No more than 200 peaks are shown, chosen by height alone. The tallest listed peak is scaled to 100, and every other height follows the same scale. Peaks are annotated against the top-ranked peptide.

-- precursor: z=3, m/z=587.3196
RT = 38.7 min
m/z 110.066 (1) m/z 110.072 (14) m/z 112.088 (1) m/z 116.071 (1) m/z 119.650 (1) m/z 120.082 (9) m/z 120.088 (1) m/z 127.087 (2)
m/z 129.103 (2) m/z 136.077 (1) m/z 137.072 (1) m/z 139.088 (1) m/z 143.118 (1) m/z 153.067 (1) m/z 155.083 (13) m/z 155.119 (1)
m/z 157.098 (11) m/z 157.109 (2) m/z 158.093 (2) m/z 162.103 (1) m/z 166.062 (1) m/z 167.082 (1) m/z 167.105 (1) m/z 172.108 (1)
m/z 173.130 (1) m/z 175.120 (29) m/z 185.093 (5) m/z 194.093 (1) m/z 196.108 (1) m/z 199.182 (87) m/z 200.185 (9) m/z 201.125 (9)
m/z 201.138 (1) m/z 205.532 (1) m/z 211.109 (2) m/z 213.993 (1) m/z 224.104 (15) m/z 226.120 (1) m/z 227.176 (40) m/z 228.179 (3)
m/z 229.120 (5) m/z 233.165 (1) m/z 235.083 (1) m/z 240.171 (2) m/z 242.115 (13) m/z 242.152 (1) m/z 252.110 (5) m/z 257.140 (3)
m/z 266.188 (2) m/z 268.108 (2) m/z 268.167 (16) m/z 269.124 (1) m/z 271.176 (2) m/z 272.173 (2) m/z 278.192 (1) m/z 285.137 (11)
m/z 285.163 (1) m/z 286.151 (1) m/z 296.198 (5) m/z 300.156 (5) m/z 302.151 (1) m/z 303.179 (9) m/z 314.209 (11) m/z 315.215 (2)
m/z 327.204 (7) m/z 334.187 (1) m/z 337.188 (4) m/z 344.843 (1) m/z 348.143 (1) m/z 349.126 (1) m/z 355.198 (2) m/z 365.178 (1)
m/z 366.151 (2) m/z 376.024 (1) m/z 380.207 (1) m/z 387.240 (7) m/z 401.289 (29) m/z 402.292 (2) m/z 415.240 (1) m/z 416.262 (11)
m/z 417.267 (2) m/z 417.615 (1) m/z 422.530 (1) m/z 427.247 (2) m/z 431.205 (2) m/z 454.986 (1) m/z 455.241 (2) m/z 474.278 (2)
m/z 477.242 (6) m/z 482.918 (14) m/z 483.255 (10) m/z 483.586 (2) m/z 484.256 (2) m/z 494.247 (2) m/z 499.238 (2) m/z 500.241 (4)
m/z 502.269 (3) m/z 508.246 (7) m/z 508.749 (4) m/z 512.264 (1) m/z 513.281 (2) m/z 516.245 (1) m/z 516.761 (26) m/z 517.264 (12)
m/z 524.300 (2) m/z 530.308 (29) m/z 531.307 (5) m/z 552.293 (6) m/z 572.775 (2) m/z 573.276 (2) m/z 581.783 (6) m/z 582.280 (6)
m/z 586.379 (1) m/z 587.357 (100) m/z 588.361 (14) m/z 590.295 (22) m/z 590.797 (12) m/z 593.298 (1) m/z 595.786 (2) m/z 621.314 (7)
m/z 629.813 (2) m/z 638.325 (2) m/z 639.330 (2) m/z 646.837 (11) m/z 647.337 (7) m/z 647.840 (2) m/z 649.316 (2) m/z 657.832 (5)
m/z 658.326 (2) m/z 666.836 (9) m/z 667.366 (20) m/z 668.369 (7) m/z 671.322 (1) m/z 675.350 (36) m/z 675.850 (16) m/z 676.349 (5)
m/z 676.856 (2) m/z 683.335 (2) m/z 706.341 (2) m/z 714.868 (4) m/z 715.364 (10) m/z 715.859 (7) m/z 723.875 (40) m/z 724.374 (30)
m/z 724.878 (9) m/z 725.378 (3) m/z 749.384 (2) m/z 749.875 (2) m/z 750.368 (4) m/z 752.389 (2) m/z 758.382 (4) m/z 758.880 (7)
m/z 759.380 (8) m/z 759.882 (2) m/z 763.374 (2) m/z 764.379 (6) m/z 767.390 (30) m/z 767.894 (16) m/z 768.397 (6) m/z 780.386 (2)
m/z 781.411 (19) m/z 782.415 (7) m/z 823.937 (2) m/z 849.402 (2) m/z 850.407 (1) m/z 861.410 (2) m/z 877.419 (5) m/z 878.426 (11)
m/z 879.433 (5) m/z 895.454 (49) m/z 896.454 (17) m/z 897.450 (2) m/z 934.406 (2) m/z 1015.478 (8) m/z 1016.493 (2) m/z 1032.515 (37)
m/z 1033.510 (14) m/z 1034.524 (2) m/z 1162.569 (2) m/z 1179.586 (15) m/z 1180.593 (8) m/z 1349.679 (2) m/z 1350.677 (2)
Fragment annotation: 175.120 -> y1; 303.179 -> y2; 416.262 -> y3; 530.308 -> y4; 667.366 -> y5; 334.187 -> y5^2; 781.411 -> y6; 895.454 -> y7; 1032.515 -> y8; 516.761 -> y8^2; 1179.586 -> y9; 590.295 -> y9^2; 646.837 -> y10^2; 1349.679 -> y11; 675.350 -> y11^2; 723.875 -> y12^2; 482.918 -> y12^3; 767.390 -> y13^2; 823.937 -> y14^2; 227.176 -> b2; 314.209 -> b3; 157.109 -> y1-H2O; 158.093 -> y1-NH3; 286.151 -> y2-NH3; 513.281 -> y4-NH3; 257.140 -> y4-NH3^2; 764.379 -> y6-NH3; 878.426 -> y7-NH3; 1015.478 -> y8-NH3; 508.246 -> y8-NH3^2; 581.783 -> y9-NH3^2; 638.325 -> y10-NH3^2; 666.836 -> y11-NH3^2; 715.364 -> y12-NH3^2; 758.382 -> y13-H2O^2; 758.880 -> y13-NH3^2; 296.198 -> b3-H2O; 199.182 -> a2; 127.087 -> internal PG-CO; 155.083 -> internal PG; 157.098 -> internal SP-CO; 167.082 -> internal SP-H2O; 173.130 -> internal LS-CO; 185.093 -> internal SP; 201.125 -> internal LS; 224.104 -> internal SPG-H2O; 242.115 -> internal SPG; 242.152 -> internal LQ; 252.110 -> internal HN; 268.167 -> internal PGL; 285.137 -> internal FH; 355.198 -> internal LSPG; 366.151 -> internal HNN; 415.240 -> internal PGLF; 455.241 -> internal GLFH; 512.264 -> internal LFHN; 552.293 -> internal PGLFH; 110.072 -> imm(H); 112.088 -> imm(R-NH3); 120.082 -> imm(F); 200.185 -> a2 13C; 228.179 -> b2 13C; 315.215 -> b3 13C; 417.267 -> y3 13C; 483.255 -> y12^3 13C; 483.586 -> y12^3 13C2; 508.749 -> y8-NH3^2 13C; 517.264 -> y8^2 13C; 531.307 -> y4 13C; 582.280 -> y9-NH3^2 13C; 590.797 -> y9^2 13C; 647.337 -> y10^2 13C; 647.840 -> y10^2 13C2; 668.369 -> y5 13C; 675.850 -> y11^2 13C; 676.349 -> y11^2 13C2; 676.856 -> y11^2 13C3; 715.859 -> y12-NH3^2 13C; 724.374 -> y12^2 13C; 724.878 -> y12^2 13C2; 725.378 -> y12^2 13C3; 759.380 -> y13-NH3^2 13C; 759.882 -> y13-NH3^2 13C2; 767.894 -> y13^2 13C; 768.397 -> y13^2 13C2; 782.415 -> y6 13C; 879.433 -> y7-NH3 13C; 896.454 -> y7 13C; 897.450 -> y7 13C2; 1033.510 -> y8 13C; 1180.593 -> y9 13C; 1350.677 -> y11 13C
Best match: LLSPGLFHNNHNLQR
ID confidence: 99%
Mods: none | Elemental formula: C78H122N26O21 | Precursor mass error: +5.2 ppm | Protein match: Leucine-rich repeat-containing protein 15 (LRRC15, Q8TF66) | Protein positions: 235-249 | Taxon: Homo sapiens | Measured neutral mass: 1758.937 Da | Residues the ladder does not order: none

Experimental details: Species sampled: Homo sapiens. Acquired with HCD fragmentation.